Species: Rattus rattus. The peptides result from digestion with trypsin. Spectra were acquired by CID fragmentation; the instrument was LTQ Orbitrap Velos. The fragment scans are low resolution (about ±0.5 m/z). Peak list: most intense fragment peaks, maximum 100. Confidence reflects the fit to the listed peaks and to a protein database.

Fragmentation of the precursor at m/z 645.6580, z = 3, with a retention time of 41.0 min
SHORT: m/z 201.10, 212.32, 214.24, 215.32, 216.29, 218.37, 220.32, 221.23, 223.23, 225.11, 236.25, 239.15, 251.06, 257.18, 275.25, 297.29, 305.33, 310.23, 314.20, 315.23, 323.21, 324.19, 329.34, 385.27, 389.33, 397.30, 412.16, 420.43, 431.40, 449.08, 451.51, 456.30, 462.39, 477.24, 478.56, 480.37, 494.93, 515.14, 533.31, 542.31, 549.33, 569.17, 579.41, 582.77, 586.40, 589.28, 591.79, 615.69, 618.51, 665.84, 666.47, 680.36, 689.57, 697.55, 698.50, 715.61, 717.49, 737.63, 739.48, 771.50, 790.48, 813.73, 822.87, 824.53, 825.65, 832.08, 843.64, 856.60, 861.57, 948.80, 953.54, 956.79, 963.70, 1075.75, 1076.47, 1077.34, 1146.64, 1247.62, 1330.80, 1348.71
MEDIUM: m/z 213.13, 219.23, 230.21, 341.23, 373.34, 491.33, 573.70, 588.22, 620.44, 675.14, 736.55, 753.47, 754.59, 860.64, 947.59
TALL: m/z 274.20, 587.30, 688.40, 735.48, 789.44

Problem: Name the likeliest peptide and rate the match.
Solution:
1. (+304.21)-SVEDPDQATTPTDVR - high

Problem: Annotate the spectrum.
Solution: 257.18 y2-NH3, 274.20 y2, 389.33 y3, 491.33 b2, 494.93 y9++, 573.70 b8++, 587.30 y5, 588.22 y5 M+1, 620.44 b3, 675.14 b10++, 688.40 y6, 689.57 y6 M+1, 735.48 b4, 736.55 b4 M+1, 789.44 y7, 790.48 y7 M+1, 860.64 y8, 861.57 y8 M+1, 947.59 b6, 1146.64 b8, 1247.62 b9, 1348.71 b10

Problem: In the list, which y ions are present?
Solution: y2, y3, y5, y6, y7, y8 and y9.

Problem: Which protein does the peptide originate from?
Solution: G1/S-specific cyclin-D2 (Ccnd2, Q04827, Rattus norvegicus), residues 270 to 284.

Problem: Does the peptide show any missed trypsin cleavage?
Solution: Zero missed sites.